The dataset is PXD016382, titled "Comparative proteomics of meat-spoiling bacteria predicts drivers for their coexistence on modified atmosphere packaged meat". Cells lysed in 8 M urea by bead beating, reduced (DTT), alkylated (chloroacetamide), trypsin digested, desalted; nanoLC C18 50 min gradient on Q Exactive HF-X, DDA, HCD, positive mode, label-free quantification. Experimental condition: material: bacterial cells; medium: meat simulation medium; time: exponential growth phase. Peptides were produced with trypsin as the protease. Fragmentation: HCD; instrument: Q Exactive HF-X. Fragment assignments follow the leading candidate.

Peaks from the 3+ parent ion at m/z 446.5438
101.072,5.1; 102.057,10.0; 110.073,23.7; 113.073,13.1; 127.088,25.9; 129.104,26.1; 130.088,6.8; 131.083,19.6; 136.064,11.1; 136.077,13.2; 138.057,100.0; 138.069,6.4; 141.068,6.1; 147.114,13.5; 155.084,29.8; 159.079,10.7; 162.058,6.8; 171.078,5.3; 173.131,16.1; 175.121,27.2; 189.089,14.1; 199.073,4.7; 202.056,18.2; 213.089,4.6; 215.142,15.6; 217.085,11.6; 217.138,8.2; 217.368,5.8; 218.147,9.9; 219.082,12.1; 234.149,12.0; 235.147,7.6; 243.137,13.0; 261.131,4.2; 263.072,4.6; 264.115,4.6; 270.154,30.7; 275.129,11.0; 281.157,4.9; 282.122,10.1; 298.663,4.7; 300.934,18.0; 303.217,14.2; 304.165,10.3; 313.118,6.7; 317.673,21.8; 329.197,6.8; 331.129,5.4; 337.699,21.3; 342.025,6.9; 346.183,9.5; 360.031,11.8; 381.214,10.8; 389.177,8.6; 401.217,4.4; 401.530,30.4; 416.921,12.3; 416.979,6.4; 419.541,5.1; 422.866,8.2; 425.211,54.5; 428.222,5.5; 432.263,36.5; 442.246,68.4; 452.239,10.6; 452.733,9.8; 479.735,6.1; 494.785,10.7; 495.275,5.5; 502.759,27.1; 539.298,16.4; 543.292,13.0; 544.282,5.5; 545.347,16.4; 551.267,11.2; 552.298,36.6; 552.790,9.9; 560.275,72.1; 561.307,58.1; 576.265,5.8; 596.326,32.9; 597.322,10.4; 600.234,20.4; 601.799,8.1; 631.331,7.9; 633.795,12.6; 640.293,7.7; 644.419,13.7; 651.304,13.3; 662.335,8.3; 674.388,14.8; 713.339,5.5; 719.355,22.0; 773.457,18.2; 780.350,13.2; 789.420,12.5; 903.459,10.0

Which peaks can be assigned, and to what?
175.121 y1 +R, 304.165 y2 +E, 432.263 y3 +K, 561.307 y4 +E, 281.157 y4(2+), 674.388 y5 +I, 337.699 y5(2+), 789.420 y6 +D, 903.459 y7 +N, 452.239 y7(2+), 502.759 y8(2+) +T, 560.275 y9(2+) +D, 633.795 y10(2+) +M(+15.99), 422.866 y10(3+), 219.082 b2 +AM(+15.99), 543.292 y4-H2O, 544.282 y4-NH3, 551.267 y9-H2O(2+), 155.084 b2-CH4SO, 600.234 b6-CH4SO, 425.211 precursor-CH4SO(3+), 313.118 internal DTN-H2O, 331.129 internal DTN, 102.057 imm(E)

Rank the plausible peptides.
AM(+15.99)DTNDIEKER - near certain, 99%